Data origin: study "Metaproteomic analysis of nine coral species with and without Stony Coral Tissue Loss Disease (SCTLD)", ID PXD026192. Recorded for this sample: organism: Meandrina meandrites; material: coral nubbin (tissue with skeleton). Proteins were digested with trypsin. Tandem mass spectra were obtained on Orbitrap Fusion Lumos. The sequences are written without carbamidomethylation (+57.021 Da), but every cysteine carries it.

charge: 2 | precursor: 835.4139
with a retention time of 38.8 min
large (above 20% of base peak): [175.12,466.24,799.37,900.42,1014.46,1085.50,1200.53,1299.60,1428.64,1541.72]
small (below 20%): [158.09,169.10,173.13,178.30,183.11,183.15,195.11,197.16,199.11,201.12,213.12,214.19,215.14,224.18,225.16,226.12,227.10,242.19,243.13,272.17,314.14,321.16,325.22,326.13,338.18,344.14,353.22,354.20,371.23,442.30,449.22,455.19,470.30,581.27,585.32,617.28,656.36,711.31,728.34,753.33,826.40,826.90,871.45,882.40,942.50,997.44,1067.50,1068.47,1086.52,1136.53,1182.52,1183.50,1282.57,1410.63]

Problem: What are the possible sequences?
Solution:
- KLEVDANTAFDQYR, very high, 99%

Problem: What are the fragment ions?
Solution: 158.09 is y1-NH3+; 175.12 is y1+; 214.19 is a2+; 215.14 is LE-CO internal; 224.18 is b2-H2O+; 225.16 is b2-NH3+; 242.19 is b2+; 243.13 is LE internal; 321.16 is y2-NH3+; 326.13 is EVD-H2O internal; 338.18 is y2+; 344.14 is EVD internal; 353.22 is b3-H2O+; 354.20 is b3-NH3+; 371.23 is b3+; 442.30 is a4+; 449.22 is y3-NH3+; 466.24 is y3+; 470.30 is b4+; 581.27 is y4+; 585.32 is b5+; 656.36 is b6+; 711.31 is y5-NH3+; 728.34 is y5+; 799.37 is y6+; 826.40 is prec-H2O++; 826.90 is prec-NH3++; 871.45 is b8+; 900.42 is y7+; 997.44 is y8-NH3+; 1014.46 is y8+; 1067.50 is y9-H2O+; 1068.47 is y9-NH3+; 1085.50 is y9+; 1182.52 is y10-H2O+; 1183.50 is y10-NH3+; 1200.53 is y10+; 1282.57 is y11-NH3+; 1299.60 is y11+; 1410.63 is y12-H2O+; 1428.64 is y12+; 1541.72 is y13+

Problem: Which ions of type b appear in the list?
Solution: b2, b3, b4, b5, b6 and b8.

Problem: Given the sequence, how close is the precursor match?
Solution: Calculation gives m/z 835.4127, hence an error of +1.5 ppm.

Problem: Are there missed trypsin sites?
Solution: Count: 1. Location: after K1.

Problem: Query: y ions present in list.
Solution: y1, y2, y3, y4, y5, y6, y7, y8, y9, y10, y11, y12 and y13.